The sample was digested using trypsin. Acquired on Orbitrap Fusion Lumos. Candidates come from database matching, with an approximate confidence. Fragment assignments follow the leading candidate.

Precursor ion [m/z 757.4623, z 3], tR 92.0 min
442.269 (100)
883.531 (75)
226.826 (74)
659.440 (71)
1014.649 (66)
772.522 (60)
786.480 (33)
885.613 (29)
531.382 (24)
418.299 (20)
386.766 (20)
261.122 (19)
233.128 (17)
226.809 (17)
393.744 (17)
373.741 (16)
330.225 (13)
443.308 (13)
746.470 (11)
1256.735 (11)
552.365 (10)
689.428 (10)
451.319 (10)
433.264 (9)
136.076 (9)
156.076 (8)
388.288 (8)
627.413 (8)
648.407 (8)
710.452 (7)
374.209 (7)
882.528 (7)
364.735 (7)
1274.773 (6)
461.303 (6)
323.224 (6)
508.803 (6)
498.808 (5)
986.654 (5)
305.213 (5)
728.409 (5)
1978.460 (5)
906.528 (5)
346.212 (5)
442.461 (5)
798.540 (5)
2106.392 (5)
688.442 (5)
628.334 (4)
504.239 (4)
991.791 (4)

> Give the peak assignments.
156.076 [y1], 689.428 [y3], 786.480 [y4], 393.744 [y4++], 883.531 [y5], 442.269 [y5++], 498.808 [y6++], 1256.735 [y8], 418.299 [b1], 531.382 [b2], 659.440 [b3], 772.522 [b4], 885.613 [b5], 1014.649 [b6], 1274.773 [b8], 433.264 [y5-H2O++], 986.654 [a6], 233.128 [int PY-CO], 261.122 [int PY], 374.209 [int PYL], 627.413 [int PPK[TMTpro]], 136.076 [imm Y], 305.213 [intact tag]

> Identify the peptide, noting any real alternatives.
[TMTpro]-LLQLLEPYLPPK[TMTpro]TH (99%)

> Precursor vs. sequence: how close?
m/z (calc) = 757.4638; error = -2.0 ppm.

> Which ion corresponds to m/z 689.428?
The identity of the m/z 689.428 peak is y3: the last 3 residues (KTH), charge 1+.

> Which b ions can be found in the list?
b1, b2, b3, b4, b5, b6 and b8.

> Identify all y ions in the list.
y1, y3, y4, y5, y6 and y8.